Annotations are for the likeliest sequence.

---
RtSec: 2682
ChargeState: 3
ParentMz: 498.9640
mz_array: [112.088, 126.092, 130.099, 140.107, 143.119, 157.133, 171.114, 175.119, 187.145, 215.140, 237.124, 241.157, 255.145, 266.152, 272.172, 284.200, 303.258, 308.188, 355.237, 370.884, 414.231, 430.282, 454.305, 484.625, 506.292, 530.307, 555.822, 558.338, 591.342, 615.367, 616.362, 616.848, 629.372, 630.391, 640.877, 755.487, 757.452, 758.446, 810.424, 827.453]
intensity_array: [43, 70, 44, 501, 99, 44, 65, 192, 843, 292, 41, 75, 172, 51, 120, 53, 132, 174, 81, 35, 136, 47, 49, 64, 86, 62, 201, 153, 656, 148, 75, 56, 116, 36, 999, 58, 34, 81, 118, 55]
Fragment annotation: 112.09: imm R-NH3 | 143.12: internal-VA-CO | 171.11: internal-VA | 175.12: y1+ | 187.15: a2+ | 215.14: b2+ | 284.20: internal-VK[+56.0262] | 308.19: y5++ | 355.24: internal-AVK[+56.0262] | 414.23: y7++ | 454.31: internal-VAVK[+56.0262] | 506.29: y8++ | 555.82: y9++ | 558.34: y4+ | 591.34: y10++ | 615.37: y5+ | 640.88: y11++ | 810.42: y7-NH3+ | 827.45: y7+
Suggested sequence: TLVAVK[+56.0262]PDGVQRR
Posterior probability: 90%
Mods: propionylation on K6 | Formula: C65H115N21O19 | Precursor error: +1.6 ppm | Explained intensity: 70% | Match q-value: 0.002 | Precursor neutral mass: 1493.870 Da | Residues whose order the peaks leave open: T1-L2, P7-D8, V10-R12

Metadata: The sample material stems from Homo sapiens. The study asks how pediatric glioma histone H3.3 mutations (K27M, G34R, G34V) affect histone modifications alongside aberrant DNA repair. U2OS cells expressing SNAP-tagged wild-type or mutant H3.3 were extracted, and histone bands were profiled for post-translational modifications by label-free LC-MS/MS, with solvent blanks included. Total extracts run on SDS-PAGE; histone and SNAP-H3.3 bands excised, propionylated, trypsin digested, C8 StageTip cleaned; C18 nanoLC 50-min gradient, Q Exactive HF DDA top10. The sample: strain: U2OS; material: cells (histone gel bands from total extract). The peptides result from digestion with trypsin. Mass spectrometer Q Exactive HF, fragmentation HCD.